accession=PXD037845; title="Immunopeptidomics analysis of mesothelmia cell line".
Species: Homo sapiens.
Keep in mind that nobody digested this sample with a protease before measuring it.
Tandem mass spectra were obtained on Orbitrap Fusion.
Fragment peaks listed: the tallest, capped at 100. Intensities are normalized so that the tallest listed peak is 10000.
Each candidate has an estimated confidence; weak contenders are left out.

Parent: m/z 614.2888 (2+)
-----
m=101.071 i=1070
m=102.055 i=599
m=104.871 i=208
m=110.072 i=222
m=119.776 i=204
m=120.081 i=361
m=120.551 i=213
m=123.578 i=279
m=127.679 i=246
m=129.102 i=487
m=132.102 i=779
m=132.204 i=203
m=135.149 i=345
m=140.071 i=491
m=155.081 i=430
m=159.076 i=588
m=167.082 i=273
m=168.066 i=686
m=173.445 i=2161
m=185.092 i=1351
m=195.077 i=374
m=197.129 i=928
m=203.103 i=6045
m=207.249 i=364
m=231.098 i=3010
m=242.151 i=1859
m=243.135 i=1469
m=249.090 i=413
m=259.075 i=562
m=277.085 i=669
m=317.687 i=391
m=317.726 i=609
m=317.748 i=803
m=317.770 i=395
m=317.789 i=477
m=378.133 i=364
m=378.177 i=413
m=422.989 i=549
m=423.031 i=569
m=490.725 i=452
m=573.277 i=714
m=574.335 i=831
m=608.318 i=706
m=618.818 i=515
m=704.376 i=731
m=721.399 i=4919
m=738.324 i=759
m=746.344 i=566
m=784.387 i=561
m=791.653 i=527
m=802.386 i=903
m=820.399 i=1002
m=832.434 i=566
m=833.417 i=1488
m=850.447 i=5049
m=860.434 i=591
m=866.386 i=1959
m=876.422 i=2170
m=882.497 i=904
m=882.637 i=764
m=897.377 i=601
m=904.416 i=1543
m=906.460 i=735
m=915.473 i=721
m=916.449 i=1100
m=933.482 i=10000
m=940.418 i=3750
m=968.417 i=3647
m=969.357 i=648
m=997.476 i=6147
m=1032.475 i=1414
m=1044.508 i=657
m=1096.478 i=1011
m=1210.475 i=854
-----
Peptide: TEM[+15.9949]EFRSAQI
Estimated confidence: 0.99
Also possible: none close
Modified residues: oxidation on M3 | Formula: C51H82N14O19S | Monoisotopic mass: 1226.5601 Da | Error: +2.4 ppm | Matched intensity: 67% | Bonds covered: 7 of 9 | Precursor neutral mass: 1226.563 Da | Order not fixed by the main ion series: T1-E2, R6-S7
Labelled peaks: 132.102 y1, 574.335 y5, 721.399 y6, 850.447 y7, 997.476 y8, 231.098 b2, 378.133 b3, 897.377 b7, 968.417 b8, 1096.478 b9, 242.151 y2-H2O, 243.135 y2-NH3, 704.376 y6-NH3, 832.434 y7-H2O, 833.417 y7-NH3, 933.482 y8-CH4SO, 490.725 y8-NH3^2+, 746.344 b6-CH4SO, 904.416 b8-CH4SO, 1032.475 b9-CH4SO, 203.103 a2, 940.418 a8, 159.076 int. SA, 249.090 int. EM[+15.9949]-CO, 259.075 int. EM[+15.9949]-H2O, 277.085 int. EM[+15.9949], 101.071 immonium Q, 102.055 immonium E, 120.081 immonium F